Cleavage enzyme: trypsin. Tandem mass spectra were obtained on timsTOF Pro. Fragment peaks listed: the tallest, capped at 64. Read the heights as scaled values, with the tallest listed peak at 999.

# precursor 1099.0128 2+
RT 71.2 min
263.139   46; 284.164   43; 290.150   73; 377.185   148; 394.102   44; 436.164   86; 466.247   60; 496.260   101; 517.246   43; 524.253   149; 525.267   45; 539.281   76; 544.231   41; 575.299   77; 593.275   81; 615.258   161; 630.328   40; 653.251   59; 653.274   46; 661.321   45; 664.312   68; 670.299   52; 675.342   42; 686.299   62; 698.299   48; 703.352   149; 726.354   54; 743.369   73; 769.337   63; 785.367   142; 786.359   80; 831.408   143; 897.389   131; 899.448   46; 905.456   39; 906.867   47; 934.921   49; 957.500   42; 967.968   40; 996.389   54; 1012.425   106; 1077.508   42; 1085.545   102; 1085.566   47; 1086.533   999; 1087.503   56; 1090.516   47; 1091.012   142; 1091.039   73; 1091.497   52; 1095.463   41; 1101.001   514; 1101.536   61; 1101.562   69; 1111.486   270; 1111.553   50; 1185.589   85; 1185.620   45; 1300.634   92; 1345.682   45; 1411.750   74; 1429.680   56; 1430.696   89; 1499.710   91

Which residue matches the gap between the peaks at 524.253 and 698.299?
It works out to 174.046, which fits cysteine (C) with propionamide (residue mass 174.046).

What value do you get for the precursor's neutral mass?
2196.011 Da, from (m/z − 1.00728) × 2.

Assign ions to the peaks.
b2 at 263.139, y2 at 290.150, b3 at 377.185, int NFC(+71.04) at 436.164, a4 at 496.260, b4 at 524.253, y4 at 575.299, a5 at 670.299, b5 at 698.299, y5 at 703.352, b6 at 769.337, y6 at 831.408, b7 at 897.389, b8 at 1012.425, y9 at 1086.533, precursor-NH3 2+ at 1090.516, b9 at 1111.486, y10 at 1185.589, y11 at 1300.634, y13 at 1499.710

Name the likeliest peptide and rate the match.
  VYNFC(+71.04)AQDVPSAQQWVDR [99%]

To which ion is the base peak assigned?
m/z 1086.533 is assigned as y9, that is, the last 9 residues (PSAQQWVDR), charge 1+.

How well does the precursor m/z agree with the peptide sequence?
Theoretical m/z = 1099.0102, thus error = +2.4 ppm.

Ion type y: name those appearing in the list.
y2, y4, y5, y6, y9, y10, y11 and y13.

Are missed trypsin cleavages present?
No, none.